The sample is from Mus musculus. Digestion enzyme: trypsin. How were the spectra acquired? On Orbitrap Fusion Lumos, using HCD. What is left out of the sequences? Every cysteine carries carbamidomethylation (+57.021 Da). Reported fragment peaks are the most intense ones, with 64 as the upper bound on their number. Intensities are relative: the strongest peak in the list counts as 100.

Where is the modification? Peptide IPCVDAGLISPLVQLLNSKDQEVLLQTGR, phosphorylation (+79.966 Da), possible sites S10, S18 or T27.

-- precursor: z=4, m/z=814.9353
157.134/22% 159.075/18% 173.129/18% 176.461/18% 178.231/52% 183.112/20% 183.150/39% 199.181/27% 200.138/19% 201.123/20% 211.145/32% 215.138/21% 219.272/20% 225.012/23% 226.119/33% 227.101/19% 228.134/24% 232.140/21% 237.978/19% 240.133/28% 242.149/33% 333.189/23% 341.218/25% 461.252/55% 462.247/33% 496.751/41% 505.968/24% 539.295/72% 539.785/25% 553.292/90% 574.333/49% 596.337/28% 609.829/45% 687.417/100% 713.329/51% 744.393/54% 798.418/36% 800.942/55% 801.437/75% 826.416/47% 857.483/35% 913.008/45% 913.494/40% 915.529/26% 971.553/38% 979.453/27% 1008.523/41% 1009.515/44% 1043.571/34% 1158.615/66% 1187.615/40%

S10 fits y14++ at 800.942 and y15++ at 857.483; the alternative, S18, fails to. It is S10, and not T27, that fits y4 at 461.252, y6 at 687.417 and y10 at 1158.615. The peptide is IPCVDAGLIS(ph)PLVQLLNSKDQEVLLQTGR, with the modification on S10.

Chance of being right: 0.99
Peak assignments: [(159.075, "internal TG"), (183.150, "a2"), (200.138, "internal VQ-CO"), (211.145, "b2"), (228.134, "internal VQ"), (232.140, "y2"), (242.149, "internal QL"), (333.189, "y3"), (341.218, "internal LVQ"), (461.252, "y4"), (574.333, "y5"), (687.417, "y6"), (713.329, "b7"), (744.393, "y13++"), (798.418, "a8"), (800.942, "y14++"), (801.437, "y14++ 13C"), (826.416, "b8"), (857.483, "y15++"), (913.008, "y16-NH3++"), (915.529, "y8"), (1008.523, "b10-H3PO4"), (1158.615, "y10")]